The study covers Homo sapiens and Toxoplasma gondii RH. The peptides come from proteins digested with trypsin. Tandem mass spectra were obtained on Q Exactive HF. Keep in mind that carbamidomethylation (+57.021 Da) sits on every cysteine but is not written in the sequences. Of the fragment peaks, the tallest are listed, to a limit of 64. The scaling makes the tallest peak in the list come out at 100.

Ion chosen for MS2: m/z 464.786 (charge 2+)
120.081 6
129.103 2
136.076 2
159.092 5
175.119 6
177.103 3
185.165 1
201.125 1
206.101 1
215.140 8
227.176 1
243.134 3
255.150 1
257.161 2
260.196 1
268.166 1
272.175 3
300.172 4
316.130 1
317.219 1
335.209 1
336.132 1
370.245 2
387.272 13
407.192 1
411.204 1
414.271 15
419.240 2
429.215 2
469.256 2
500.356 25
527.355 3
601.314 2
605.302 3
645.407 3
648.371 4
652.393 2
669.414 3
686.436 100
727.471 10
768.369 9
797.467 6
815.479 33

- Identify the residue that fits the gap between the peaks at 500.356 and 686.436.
  Observed 186.080, residue mass 186.079, matched to tryptophan (W).

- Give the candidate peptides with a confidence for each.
  LEWLLVR
Est. probability: 0.99

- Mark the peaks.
  686.436 is y5; 815.479 is y6; 500.356 is y4; 387.272 is y3; 215.140 is a2; 797.467 is y6-H2O; 175.119 is y1; 159.092 is immonium W; 300.172 is internal-WL; 272.175 is internal-WL-CO; 243.134 is b2; 669.414 is y5-NH3; 370.245 is y3-NH3; 257.161 is y2-NH3; 429.215 is b3; 227.176 is internal-LL; 316.130 is internal-EW; 411.204 is b3-H2O; 335.209 is y5-NH3++

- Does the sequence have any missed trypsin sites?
  Zero missed sites.

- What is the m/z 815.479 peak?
  m/z 815.479 is due to y6, that is, the last 6 residues (EWLLVR), charge 1+.